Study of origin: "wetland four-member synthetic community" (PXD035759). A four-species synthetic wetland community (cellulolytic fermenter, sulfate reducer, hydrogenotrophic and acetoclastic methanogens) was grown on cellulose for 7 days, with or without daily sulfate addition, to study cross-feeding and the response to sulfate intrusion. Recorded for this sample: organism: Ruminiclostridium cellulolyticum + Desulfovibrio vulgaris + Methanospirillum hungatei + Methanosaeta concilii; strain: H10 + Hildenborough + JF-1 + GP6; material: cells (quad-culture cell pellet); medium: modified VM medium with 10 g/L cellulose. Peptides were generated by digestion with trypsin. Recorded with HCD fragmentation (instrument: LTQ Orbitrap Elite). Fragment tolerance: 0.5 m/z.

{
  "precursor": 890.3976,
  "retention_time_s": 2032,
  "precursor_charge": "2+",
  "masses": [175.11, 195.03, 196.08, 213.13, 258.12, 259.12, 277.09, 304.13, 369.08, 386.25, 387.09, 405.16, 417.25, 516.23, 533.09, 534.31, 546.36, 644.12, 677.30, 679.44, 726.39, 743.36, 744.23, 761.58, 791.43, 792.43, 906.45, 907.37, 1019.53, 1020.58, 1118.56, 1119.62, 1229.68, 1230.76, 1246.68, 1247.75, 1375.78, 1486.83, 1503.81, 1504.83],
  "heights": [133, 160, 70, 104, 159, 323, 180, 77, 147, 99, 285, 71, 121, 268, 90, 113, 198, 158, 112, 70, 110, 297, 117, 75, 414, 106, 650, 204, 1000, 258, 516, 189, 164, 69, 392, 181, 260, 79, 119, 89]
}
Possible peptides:
  EM(ox)QEQVLDNMELER, probability 99%
PTMs: oxidation on M2
Formula: C71H118N20O29S2
Monoisotopic mass: 1778.7815 Da
Precursor error: -0.5 ppm
Share of listed intensity explained: 86%
Bond coverage: 12 of 13
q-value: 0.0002
Protein match: Elongation factor 4 (lepA, B8I3E6)
Species: Ruminiclostridium cellulolyticum
Precursor neutral mass: 1778.781 Da
Order not fixed by the main ion series: E1-M2
Explained peaks: y8 1019.53, y7 906.45, y9 1118.56, y6 791.43, y10 1246.68, b2-H2O 259.12, b6-H2O 743.36, b3-H2O 387.09, b4-H2O 516.23, y11 1375.78, y8 M+1 1020.58, y7 M+1 907.37, y4 546.36, y9 M+1 1119.62, y10 M+1 1247.75, b2 277.09, y10-NH3 1229.68, y1 175.11, y3 417.25, y12 1503.81, b6-H2O M+1 744.23, b4 534.31, y5 677.30, y6 M+1 792.43, y12 M+1 1504.83, y12-NH3 1486.83, y2 304.13, b3 405.16, y11-H2O++ 679.44, y10-NH3 M+1 1230.76